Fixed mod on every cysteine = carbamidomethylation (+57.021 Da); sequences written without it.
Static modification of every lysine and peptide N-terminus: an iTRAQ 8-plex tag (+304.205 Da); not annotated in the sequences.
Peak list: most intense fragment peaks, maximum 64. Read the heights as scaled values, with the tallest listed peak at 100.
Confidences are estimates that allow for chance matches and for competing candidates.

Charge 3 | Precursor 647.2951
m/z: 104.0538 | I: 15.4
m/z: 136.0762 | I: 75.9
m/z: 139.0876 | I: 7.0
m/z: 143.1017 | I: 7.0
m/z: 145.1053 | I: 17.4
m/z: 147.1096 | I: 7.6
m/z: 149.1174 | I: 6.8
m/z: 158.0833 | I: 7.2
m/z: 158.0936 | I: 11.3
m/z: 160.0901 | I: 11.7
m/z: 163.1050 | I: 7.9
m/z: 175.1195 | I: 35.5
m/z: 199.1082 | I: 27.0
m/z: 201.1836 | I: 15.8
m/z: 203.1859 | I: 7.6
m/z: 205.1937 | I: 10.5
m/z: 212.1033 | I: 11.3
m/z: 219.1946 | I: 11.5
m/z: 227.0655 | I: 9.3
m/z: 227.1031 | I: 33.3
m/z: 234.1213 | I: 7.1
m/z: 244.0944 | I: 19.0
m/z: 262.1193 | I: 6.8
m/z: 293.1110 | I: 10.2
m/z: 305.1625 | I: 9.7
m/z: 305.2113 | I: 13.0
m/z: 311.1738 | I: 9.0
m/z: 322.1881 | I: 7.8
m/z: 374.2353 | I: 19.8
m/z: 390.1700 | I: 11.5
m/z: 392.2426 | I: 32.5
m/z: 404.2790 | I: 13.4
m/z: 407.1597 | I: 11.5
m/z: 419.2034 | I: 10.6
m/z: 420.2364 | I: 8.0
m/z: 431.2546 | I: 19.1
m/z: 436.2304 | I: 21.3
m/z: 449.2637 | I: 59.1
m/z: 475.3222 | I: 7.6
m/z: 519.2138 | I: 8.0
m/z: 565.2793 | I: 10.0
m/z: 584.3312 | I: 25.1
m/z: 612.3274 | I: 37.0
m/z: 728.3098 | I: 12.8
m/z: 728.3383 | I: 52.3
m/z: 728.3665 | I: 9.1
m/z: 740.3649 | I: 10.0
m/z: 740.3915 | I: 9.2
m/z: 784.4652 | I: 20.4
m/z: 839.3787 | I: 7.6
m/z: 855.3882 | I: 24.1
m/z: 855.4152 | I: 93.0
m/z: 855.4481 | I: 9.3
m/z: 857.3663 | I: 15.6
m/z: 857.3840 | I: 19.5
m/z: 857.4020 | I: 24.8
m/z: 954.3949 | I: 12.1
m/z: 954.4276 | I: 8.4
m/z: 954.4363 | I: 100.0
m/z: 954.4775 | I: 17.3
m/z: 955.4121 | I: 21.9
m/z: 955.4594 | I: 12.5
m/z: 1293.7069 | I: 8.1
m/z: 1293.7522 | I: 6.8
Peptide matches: {"SGYQDMPEYENFR": "99%"}
Mods: only the fixed ones | Theoretical neutral mass: 1938.8725 Da | Precursor mass error: -4.6 ppm | Matched intensity: 56% | Protein's organism: Felis catus
Peak annotations:
855.4152,b5
136.0762,Imm-Y
449.2637,b2
728.3383,y5
612.3274,b3
175.1195,y1
227.1031,internal PE
392.2426,b1
199.1082,internal PE-CO
584.3312,a3
436.2304,y3
857.3840,y6
431.2546,b2-H2O
244.0944,internal QD
104.0538,Imm-M
305.2113,cleaved tag
407.1597,internal YQD
158.0936,y1-NH3
419.2034,y3-NH3
293.1110,internal EY
565.2793,y4
305.1625,y2-NH3
740.3915,b4
954.4276,y7
322.1881,y2
839.3787,y6-H2O
262.1193,internal NF

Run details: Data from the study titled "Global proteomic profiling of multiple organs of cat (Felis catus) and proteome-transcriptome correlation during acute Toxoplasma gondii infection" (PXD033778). Taxonomy: Felis catus. The sample: time: 7 days post-infection. Proteolysis was carried out with trypsin. These spectra were measured on TripleTOF 5600.